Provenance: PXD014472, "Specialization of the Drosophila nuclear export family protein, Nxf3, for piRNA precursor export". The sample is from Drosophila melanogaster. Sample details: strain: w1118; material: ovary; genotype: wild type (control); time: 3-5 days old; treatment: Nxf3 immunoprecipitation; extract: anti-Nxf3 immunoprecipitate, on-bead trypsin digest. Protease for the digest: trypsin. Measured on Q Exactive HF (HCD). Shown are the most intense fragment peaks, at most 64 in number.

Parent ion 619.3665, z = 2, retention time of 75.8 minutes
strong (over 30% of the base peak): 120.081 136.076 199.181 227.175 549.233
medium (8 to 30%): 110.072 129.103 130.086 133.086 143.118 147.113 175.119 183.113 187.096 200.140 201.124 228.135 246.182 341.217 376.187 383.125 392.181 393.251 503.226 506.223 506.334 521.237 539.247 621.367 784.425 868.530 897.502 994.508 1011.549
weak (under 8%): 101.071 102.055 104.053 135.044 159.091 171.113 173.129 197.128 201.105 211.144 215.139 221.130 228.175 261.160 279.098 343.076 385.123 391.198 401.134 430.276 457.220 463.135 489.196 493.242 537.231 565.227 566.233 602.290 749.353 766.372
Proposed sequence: LLNLYDLFVK
Certainty: 99%
Mods: none | Calculated monoisotopic mass: 1236.7118 Da | Precursor error: +5.4 ppm | Intensity explained: 64% | Backbone bonds with an ion: 8 of 9 | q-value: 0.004 | Measured neutral mass: 1236.718 Da | Specificity: one end was not made by the enzyme
Peaks accounted for: imm F 120.081; y1-H2O 129.103; y1-NH3 130.086; imm Y 136.076; y1 147.113; a2 199.181; int(LN-CO) 200.140; b2 227.175; int(LN) 228.135; y2 246.182; int(LF) 261.160; int(YD) 279.098; b3 341.217; int(DLF) 376.187; int(NLY) 391.198; int(LYD) 392.181; y3 393.251; int(NLYD) 506.223; y4 506.334; int(YDLF) 539.247; y5 621.367; y6 784.425; y7 897.502; y8 1011.549